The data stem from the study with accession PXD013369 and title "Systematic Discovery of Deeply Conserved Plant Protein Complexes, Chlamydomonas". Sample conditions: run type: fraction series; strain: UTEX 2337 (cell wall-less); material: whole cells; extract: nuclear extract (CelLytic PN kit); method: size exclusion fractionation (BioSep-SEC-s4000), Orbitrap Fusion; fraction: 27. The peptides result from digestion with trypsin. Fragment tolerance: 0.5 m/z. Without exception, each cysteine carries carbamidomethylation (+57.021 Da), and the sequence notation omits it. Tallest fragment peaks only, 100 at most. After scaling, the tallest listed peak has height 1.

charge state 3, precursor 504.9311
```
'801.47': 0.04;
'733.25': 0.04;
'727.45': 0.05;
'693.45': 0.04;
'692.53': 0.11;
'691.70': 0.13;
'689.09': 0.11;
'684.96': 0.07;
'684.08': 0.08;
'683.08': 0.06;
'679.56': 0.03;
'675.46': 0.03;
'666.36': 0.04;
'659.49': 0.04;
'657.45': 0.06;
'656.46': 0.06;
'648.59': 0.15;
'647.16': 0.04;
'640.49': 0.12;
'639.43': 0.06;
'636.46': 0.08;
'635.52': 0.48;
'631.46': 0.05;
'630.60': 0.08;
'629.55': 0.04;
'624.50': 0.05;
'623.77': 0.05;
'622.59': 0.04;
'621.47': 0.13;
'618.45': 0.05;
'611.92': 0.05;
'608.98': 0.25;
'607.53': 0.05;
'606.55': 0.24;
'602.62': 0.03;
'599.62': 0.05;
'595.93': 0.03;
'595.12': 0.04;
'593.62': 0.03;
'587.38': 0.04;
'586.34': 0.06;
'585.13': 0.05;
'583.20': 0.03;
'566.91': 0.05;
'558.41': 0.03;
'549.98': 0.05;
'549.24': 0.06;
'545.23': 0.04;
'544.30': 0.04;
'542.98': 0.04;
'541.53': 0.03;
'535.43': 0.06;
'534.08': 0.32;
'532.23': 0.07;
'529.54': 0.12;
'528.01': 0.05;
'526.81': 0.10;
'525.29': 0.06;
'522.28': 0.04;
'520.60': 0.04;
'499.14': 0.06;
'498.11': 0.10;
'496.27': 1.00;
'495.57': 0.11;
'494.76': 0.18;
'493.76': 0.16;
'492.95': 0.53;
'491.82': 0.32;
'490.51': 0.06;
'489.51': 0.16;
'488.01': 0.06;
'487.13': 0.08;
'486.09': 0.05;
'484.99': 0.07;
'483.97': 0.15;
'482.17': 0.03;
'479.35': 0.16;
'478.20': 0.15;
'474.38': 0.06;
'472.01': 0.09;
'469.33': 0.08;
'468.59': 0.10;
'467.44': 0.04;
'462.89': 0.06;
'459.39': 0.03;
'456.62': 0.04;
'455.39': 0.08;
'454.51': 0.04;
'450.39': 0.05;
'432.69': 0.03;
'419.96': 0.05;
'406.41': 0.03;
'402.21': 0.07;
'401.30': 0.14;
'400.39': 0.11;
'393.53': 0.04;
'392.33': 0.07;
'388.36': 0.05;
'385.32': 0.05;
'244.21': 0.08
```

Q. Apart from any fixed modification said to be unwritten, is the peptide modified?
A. No modifications to list.

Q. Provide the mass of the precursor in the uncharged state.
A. By the relation M = (m/z − 1.00728) × 3, M is 1511.771 Da.

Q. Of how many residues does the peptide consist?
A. 14 amino acid residues.

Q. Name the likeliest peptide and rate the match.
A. GLREEAAAEGREPK (highly likely, 90%)

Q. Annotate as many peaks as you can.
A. 244.21 is y(2), 483.97 is b(10)-H2O++, 492.95 is b(10)++, 529.54 is y(10)++ or y(4), 586.34 is y(5), 635.52 is b(12)++, 727.45 is b(7)

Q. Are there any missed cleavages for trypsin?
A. Missed after R3 and R11; count 2.

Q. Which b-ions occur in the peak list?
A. b7, b10 and b12.

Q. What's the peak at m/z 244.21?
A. The ion y(2) accounts for m/z 244.21: the last 2 residues (PK), charge 1+.